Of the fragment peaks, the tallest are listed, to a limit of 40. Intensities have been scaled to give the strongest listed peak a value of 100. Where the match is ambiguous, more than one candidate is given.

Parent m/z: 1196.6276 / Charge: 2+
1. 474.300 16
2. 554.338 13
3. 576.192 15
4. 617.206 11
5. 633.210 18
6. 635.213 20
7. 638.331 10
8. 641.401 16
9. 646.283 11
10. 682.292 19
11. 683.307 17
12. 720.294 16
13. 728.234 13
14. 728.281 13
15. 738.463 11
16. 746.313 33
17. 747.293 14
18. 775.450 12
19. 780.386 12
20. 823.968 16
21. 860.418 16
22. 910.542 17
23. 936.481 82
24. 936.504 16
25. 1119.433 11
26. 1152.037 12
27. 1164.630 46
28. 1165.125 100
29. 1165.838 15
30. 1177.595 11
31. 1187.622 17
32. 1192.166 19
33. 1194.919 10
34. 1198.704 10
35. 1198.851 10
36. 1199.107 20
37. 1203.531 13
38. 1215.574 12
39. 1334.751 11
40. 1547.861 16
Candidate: (+27.99)-EASMEGIVTIVGLKPETTYAVR
Chance of being right: 0.35
Precursor neutral mass: 2391.241 Da
Fragment assignments: 936.481 is y8, 633.210 is b6, 1187.622 is parent-H2O²⁺, 823.968 is y15²⁺, 1547.861 is y14, 576.192 is b5, 728.281 is b7-H2O, 1215.574 is b12

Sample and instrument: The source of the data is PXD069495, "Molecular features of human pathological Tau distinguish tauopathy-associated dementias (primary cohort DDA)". Material from Homo sapiens was analysed. The sample: material: cerebral cortex; clinical group: chronic traumatic encephalopathy; extract: sarkosyl-insoluble fraction. Protease for the digest: trypsin. Mass spectrometer: timsTOF Pro.